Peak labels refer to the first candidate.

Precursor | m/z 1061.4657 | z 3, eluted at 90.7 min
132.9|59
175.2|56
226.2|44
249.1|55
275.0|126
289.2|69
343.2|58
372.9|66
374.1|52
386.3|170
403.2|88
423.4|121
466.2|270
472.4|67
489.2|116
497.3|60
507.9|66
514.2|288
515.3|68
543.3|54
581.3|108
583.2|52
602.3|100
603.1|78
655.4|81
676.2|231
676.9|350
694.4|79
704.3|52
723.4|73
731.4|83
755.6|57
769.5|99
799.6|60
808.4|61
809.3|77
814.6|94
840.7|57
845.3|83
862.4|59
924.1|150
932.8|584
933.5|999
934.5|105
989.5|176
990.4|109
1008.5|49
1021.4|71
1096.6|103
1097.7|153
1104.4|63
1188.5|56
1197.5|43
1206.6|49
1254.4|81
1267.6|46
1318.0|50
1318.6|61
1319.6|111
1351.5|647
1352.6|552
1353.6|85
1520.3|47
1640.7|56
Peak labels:
| m/z | ion |
|---|---|
| 175.2 | y1 |
| 466.2 | y4 |
| 581.3 | y5 |
| 694.4 | y6 |
| 808.4 | y7 |
| 1096.6 | y9 |
| 1197.5 | y10 |
| 1254.4 | y11 |
| 1351.5 | y12 |
| 932.8 | y17(2+) |
| 989.5 | y18(2+) |
| 275.0 | b2 |
| 374.1 | b3 |
| 489.2 | b4 |
| 602.3 | b5 |
| 845.3 | b7 |
| 423.4 | b7(2+) |
| 1104.4 | b9 |
| 1318.6 | b11 |
| 924.1 | y17-H2O(2+) |
| 676.2 | y12(2+) or y6-H2O |
| 1352.6 | y12 M+1 |
Top candidate: NC[Carbamidomethyl]VDINEC[Carbamidomethyl]VTLPGAC[Carbamidomethyl]QPGTC[Carbamidomethyl]QNLDGSFR [very strong]
Modifications: carbamidomethylation on C2, carbamidomethylation on C8, carbamidomethylation on C15 and carbamidomethylation on C20
Chemical formula: C128H204N40O47S4
Calculated mass: 3181.3685 Da
Error: +2.1 ppm
Explained intensity: 46%
Backbone bonds with an ion: 17 of 27
Stretches of unproven order: N1-C2, N6-E7, C8-V9, P12-Q16, C20-Q21, G25-F27

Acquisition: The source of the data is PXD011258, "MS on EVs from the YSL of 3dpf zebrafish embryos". The sample is from Danio rerio. The enzyme used for digestion was trypsin. Instrument: LTQ Orbitrap (fragmentation by HCD). MS2 resolution: low (0.5 m/z tolerance).